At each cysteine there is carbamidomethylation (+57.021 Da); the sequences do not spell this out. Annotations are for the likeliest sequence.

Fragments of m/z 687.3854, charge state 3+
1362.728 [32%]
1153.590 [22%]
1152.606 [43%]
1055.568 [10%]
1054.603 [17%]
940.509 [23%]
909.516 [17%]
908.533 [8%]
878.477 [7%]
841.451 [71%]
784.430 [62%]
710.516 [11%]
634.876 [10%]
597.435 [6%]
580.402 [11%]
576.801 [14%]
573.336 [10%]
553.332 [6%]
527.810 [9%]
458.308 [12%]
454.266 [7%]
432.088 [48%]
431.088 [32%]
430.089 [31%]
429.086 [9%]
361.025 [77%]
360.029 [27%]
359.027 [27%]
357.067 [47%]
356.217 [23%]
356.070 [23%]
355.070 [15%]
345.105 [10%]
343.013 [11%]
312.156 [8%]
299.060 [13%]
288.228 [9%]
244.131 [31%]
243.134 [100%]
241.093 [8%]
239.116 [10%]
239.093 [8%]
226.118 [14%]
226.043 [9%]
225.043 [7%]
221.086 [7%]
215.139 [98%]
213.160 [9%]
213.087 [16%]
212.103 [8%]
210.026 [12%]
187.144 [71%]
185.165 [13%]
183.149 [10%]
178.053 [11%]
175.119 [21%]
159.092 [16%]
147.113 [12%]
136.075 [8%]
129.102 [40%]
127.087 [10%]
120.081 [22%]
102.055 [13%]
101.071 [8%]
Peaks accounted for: 175.119 -> y1 | 458.308 -> y4 | 573.336 -> y5 | 784.430 -> y7 | 841.451 -> y8 | 940.509 -> y9 | 1055.568 -> y10 | 1152.606 -> y11 | 576.801 -> y11^2 | 1362.728 -> y13 | 909.516 -> y17^2 | 243.134 -> b2 | 356.217 -> b3 | 908.533 -> b8 | 215.139 -> a2 | 312.156 -> int PDV | 454.266 -> int DKPI | 102.055 -> E immonium
Match: IELVDKPIPDVGPNDALVR
Match probability: 99%
Other possibilities: none
Modifications: none | Calculated monoisotopic mass: 2059.1314 Da | Precursor error: +1.5 ppm | Share of listed intensity explained: 41% | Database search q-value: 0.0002 | Stretches of unproven order: I1-E2, V4-K6, P7-I8, P13-N14, A16-V18

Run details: Proteolysis was carried out with trypsin. Acquisition was done on Orbitrap Fusion. These are deconvoluted peaks, so an ion of higher charge, the precursor included, can appear at its 1+ m/z.